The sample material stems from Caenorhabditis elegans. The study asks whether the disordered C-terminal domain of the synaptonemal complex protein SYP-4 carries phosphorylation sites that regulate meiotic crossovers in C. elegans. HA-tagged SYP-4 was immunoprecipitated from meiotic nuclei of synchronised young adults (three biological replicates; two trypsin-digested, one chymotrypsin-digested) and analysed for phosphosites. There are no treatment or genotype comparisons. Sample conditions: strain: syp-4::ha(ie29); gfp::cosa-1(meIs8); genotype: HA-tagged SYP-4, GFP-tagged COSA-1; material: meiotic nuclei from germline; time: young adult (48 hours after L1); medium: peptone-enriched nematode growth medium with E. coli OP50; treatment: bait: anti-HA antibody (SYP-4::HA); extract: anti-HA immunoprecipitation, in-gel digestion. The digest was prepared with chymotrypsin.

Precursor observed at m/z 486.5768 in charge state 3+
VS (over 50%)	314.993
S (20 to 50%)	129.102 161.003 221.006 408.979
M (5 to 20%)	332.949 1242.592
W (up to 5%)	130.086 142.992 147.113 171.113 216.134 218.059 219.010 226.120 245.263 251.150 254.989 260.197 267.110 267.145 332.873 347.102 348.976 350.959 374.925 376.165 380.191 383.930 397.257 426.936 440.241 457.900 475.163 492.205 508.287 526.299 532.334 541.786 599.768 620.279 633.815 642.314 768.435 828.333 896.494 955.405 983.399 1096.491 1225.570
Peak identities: {"y1 +K": 147.11, "y2 +L": 260.20, "y3 +H": 397.26, "y4 +E": 526.30, "y6 +NK": 768.44, "y7 +Q": 896.49, "y9(2+) +GE": 541.79, "y10 +C[Carbamidomethyl]": 1242.59, "b2 +SK": 216.13, "b3 +C[Carbamidomethyl]": 376.17, "b10(2+)": 599.77, "y1-H2O": 129.10, "y1-NH3": 130.09, "y4-H2O": 508.29, "y7-NH3(2+)": 440.24, "y10-NH3": 1225.57}
Assignment: SKC[Carbamidomethyl]GEQNKEHLK
Conf.: probable
Competing matches: none
Mods: carbamidomethylation on C3
Molecular formula: C59H100N20O21S
Theoretical neutral mass: 1456.7093 Da
Precursor mass error: -0.5 ppm
Explained intensity: 21%
Backbone bonds with an ion: 8 of 11
From protein: 26S proteasome non-ATPase regulatory subunit 14 (rpn-11, O76577)
Location: 237-248
Taxon: Caenorhabditis elegans
Order taken from the database: S1-K2, G4-E5, N7-K8